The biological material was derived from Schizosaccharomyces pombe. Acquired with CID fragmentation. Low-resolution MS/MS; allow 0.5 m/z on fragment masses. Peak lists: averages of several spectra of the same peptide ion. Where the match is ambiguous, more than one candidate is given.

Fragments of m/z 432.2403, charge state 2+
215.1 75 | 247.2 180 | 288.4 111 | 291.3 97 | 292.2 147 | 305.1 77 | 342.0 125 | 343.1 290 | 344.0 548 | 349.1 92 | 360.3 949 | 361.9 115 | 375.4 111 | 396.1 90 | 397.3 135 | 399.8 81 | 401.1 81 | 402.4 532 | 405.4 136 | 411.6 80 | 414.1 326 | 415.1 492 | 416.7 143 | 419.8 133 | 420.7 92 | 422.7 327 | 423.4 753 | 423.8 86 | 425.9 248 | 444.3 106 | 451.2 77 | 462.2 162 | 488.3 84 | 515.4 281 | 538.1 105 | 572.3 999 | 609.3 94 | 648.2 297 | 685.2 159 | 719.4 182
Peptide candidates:
#1 SGFGLNLR: 0.99
Monoisotopic mass: 862.4661 Da
Explained intensity: 47%
Source protein: RNA-binding post-transcriptional regulator csx1 (csx1, O13759)
Species: Schizosaccharomyces pombe
Order not shown by the fragments: S1-G2, L7-R8
Peaks accounted for:
288.4,y2
292.2,b3
349.1,b4
360.3,y6++
402.4,y3
423.4,parent-H2O++
444.3,b5-H2O
462.2,b5
515.4,y4
572.3,y5
719.4,y6